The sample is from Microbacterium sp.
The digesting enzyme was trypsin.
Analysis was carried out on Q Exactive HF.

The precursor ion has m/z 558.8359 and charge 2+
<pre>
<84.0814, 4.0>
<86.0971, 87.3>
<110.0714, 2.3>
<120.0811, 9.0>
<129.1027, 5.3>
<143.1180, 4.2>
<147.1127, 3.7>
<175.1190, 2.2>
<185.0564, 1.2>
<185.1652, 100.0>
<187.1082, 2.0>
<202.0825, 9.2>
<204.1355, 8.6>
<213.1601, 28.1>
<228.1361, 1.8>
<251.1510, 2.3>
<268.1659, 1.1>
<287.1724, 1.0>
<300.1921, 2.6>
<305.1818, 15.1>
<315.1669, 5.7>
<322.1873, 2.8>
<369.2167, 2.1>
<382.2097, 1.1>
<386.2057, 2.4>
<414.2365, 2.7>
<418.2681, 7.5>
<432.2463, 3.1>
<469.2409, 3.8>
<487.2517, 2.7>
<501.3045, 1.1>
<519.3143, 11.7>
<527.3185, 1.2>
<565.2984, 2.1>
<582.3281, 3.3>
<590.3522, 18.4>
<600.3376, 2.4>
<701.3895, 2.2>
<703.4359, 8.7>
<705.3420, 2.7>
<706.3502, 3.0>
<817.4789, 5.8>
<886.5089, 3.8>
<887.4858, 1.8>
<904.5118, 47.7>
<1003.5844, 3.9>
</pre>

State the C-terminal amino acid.
Residue: lysine (K).

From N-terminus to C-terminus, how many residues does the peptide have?
Residues: 11.

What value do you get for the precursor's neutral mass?
Neutral mass: 1115.657 Da; formula: (m/z − 1.00728) × 2.

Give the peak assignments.
mz,ion
147.1127,y1
204.1355,y2
305.1818,y3
418.2681,y4
519.3143,y5
590.3522,y6
703.4359,y7
817.4789,y8
904.5118,y9
1003.5844,y10
213.1601,b2
300.1921,b3
414.2365,b4
527.3185,b5
129.1027,y1-H2O
187.1082,y2-NH3
287.1724,y3-H2O
501.3045,y5-H2O
886.5089,y9-H2O
887.4858,y9-NH3
185.1652,a2
202.0825,internal SN
228.1361,internal NL
315.1669,internal SNL
386.2057,internal SNLA
84.0814,immonium K-NH3
86.0971,immonium L/I

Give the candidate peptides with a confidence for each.
LVSNLATLTGK (high)

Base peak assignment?
m/z 185.1652 corresponds to a2, i.e. the first 2 residues (LV), charge 1+, minus CO.

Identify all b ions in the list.
b2, b3, b4 and b5.

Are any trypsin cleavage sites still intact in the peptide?
None.

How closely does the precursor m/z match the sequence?
With a calculated m/z of 558.8348, the error comes to +2.0 ppm.